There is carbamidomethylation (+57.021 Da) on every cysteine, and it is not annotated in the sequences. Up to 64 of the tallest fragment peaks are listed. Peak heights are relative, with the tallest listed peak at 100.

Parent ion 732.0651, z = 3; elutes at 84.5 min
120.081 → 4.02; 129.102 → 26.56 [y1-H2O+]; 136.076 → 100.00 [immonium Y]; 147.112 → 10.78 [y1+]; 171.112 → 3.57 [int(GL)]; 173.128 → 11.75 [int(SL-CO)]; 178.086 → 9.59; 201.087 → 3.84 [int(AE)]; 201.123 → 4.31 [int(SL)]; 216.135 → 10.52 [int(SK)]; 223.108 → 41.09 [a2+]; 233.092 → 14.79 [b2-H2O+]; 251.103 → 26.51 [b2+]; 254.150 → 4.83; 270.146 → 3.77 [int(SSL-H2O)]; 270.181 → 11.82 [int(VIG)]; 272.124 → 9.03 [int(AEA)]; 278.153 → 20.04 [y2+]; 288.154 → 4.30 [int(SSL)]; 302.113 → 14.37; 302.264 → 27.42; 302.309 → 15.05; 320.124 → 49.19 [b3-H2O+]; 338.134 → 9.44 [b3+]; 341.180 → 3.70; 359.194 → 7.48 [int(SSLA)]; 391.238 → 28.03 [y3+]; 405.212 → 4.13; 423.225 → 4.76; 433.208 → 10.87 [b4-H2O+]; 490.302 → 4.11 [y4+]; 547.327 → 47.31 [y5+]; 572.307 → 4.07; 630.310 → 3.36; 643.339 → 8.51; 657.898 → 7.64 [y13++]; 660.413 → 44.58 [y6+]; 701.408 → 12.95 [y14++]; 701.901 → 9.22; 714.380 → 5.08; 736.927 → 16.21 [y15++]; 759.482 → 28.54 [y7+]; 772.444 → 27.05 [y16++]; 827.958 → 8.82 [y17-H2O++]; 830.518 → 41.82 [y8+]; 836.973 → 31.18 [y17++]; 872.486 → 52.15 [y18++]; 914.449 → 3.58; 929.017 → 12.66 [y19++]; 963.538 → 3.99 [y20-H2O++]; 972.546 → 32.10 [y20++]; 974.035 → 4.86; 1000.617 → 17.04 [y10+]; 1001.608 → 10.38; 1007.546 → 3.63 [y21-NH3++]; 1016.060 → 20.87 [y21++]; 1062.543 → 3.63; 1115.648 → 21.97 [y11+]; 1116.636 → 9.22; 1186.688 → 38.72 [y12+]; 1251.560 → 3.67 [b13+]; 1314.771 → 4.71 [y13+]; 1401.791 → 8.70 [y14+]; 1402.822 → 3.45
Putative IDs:
* YSSLAEAASKADGLAVIGVLMK, 0.99
Formula: C97H164N24O31S
Calculated mass: 2193.1715 Da
Precursor mass error: +0.9 ppm
Matched intensity: 85%
Backbone bonds with an ion: 21 of 21
Protein: Carbonic anhydrase 1 (CA1, P00915)
Protein positions: 129-150
Measured neutral mass: 2193.173 Da
Residues whose order the peaks leave open: none

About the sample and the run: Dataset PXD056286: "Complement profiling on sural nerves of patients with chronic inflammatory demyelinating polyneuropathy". Material from Homo sapiens was analysed. Recorded for this sample: material: sural nerve. Enzyme used for proteolysis: trypsin. Note that the data were acquired on Q Exactive HF with HCD fragmentation.